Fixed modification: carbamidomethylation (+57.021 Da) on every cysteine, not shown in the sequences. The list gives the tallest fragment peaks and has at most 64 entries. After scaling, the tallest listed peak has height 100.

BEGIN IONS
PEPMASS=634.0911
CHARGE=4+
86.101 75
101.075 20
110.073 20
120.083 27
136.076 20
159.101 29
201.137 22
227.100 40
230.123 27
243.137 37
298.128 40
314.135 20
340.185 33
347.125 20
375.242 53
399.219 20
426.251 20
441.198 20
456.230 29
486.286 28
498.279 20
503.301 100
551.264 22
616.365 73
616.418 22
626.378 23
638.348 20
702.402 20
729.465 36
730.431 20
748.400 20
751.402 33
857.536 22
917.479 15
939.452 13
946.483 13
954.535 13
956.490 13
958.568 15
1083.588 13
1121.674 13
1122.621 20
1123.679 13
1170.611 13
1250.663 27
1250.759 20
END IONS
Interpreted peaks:
y3+ +TVR	375.242
y4+ +Q	503.301
y6+ +IL	729.465
y7+ +Q	857.536
y8+ +T	958.568
y10+ +EY	1250.663
b3+ +SPE	314.135
b8-H2O+	751.402
PEI internal	340.185
immonium Y	136.076
Likeliest peptide: SPEIAASLWQSLEYTQILQTVR
ID confidence: strong
Other possibilities: n/a
Elemental formula: C114H181N29O36
Theoretical neutral mass: 2532.3224 Da
Error: +5.1 ppm
Share of listed intensity explained: 29%
Organism: Homo sapiens
Precursor neutral mass: 2532.335 Da
Order taken from the database: S1-E3, I4-L12, E13-Y14, T20-R22

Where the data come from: Species sampled: Homo sapiens. Deep single-shot proteome profiling of a human induced pluripotent stem cell line using a two-meter monolithic silica C18 capillary column without prefractionation. There are no experimental groups; runs appear to be repeated analyses of three samples. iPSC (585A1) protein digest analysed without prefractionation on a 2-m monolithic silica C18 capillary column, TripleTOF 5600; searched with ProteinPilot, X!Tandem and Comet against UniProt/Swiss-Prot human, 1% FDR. Experimental condition: strain: 585A1 induced pluripotent stem cell line; material: cells. Digestion enzyme: trypsin. Acquired on TripleTOF 5600.